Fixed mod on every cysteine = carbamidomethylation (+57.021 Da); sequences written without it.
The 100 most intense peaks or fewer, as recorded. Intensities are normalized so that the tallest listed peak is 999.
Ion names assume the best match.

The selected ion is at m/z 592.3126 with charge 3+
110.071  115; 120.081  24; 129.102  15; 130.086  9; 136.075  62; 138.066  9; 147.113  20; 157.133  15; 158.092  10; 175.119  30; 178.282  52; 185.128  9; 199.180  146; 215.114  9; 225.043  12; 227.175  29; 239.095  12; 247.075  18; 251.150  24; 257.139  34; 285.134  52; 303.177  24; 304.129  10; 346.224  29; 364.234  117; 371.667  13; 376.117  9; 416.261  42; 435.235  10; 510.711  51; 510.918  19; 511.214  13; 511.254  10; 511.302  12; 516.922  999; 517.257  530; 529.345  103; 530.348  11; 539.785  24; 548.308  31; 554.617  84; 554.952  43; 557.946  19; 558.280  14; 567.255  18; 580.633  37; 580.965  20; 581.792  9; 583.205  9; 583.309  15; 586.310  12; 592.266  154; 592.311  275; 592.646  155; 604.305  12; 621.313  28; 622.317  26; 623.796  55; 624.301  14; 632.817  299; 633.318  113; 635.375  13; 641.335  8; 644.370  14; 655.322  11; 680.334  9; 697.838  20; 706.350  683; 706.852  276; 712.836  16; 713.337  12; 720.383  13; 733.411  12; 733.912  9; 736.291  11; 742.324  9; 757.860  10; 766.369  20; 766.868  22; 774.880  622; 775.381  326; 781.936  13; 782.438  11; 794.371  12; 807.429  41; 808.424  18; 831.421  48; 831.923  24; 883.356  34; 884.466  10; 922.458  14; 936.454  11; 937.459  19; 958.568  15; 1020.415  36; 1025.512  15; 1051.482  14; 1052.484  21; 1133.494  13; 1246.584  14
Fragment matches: y1 at 175.119, y3 at 303.177, y4 at 416.261, y5 at 529.345, y6 at 644.370, y7 at 807.429, y8 at 922.458, y9^2+ at 539.785, y10^2+ at 604.305, y11^2+ at 632.817, y12^2+ at 706.350, y13^2+ at 774.880, y13^3+ at 516.922, y14^2+ at 831.421, y14^3+ at 554.617, b2 at 227.175, b3 at 364.234, b4 at 511.302, b10 at 1246.584, b10^2+ at 623.796, b11^2+ at 680.334, y1-17 at 158.092, y2-17 at 215.114, y12-17^2+ at 697.838, y13-17^2+ at 766.369, b3-18 at 346.224, a2 at 199.180, p-18^3+ at 586.310, p^3+ at 592.311, int LA-28 at 157.133, int LA at 185.128, int IH at 251.150, int HF-28 at 257.139, int HF at 285.134, Imm-H at 110.071, Imm-F at 120.081, Imm-Y at 136.075, y13^3+ M+1 at 517.257, y5 M+1 at 530.348, y14^3+ M+1 at 554.952, p^3+ M+1 at 592.646, b10^2+ M+1 at 624.301, y11^2+ M+1 at 633.318, y12^2+ M+1 at 706.852, y13-17^2+ M+1 at 766.868, y13^2+ M+1 at 775.381, y14^2+ M+1 at 831.923
Suggested sequence: LIHFGERDYDILAGR
Conf.: very high
Modifications: none
Formula: C80H123N23O23
Precursor mass error: -0.1 ppm
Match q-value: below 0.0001
Protein's organism: Homo sapiens
Measured neutral mass: 1773.916 Da

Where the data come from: In terms of species, the sample is from Homo sapiens. Experimental condition: strain: U2OS; material: cells; genotype: overexpression of TMEM55B-GFP; extract: GFP immunoprecipitation, gel bands. The sample was digested using trypsin. Instrument: Orbitrap Fusion Lumos, HCD.